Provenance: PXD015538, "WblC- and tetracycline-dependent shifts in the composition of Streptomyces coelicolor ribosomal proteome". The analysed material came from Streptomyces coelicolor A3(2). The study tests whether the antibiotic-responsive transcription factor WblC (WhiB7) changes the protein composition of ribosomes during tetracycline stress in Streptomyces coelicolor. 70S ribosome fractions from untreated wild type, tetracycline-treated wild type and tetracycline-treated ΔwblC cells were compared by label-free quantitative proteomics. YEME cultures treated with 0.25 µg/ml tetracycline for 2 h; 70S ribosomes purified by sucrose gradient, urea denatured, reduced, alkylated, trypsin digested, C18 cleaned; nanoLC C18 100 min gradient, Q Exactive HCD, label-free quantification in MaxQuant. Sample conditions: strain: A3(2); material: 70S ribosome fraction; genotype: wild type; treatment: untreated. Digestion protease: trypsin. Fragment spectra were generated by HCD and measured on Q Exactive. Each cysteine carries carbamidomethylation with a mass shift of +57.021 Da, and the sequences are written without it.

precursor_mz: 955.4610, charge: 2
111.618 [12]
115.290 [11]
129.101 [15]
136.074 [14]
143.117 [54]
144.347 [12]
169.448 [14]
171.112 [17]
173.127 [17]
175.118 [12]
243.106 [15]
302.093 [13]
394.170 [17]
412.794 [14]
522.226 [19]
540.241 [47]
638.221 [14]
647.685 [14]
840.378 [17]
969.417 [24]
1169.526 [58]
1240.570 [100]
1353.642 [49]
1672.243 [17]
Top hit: GLGSNQIASLEREFGSTGS (90%)
Mods: none; Share of listed intensity explained: 64%; Bond coverage: 6 of 18; Protein: Integration host factor (sihF, Q9KXR9); Measured neutral mass: 1908.907 Da
Fragment assignments:
mz,ion
143.12,a2
171.11,b2
243.11,int(NQ)
540.24,b6-17
840.38,y8
969.42,y9
1169.53,y11
1240.57,y12
1353.64,y13